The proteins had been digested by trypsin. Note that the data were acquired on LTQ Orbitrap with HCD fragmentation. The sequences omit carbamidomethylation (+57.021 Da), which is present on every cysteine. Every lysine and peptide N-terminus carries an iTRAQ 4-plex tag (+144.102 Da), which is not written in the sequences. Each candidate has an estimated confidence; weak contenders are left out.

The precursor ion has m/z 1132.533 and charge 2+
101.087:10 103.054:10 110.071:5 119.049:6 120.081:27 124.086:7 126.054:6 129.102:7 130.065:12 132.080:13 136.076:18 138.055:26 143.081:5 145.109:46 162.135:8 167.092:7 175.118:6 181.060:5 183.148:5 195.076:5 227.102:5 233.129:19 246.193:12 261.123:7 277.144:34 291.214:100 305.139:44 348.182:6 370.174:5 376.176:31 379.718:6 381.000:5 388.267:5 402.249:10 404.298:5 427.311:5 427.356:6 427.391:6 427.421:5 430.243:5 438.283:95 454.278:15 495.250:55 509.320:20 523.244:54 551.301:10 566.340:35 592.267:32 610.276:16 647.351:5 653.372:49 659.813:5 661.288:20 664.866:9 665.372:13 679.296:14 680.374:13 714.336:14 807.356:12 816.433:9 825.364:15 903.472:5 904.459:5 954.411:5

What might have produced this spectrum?
CAFSSQEPYFSYSGAFK
Reliability: high

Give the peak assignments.
y_1 at 291.214; y_2 at 438.283; y_3 at 509.320; y_4 at 566.340; y_5 at 653.372; y_6 at 816.433; y_7 at 903.472; b_1 at 305.139; b_2 at 376.176; b_3 at 523.244; b_4 at 610.276; b_6 at 825.364; b_7 at 954.411; b_4-18 at 592.267; b_5-18 at 679.296; b_6-18 at 807.356; a_1 at 277.144; a_2 at 348.182; a_3 at 495.250; internal EP at 227.102; internal PY-28 at 233.129; internal PY at 261.123; imm. F at 120.081; imm. Y at 136.076; tag ion at 145.109

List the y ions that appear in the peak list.
y1, y2, y3, y4, y5, y6 and y7.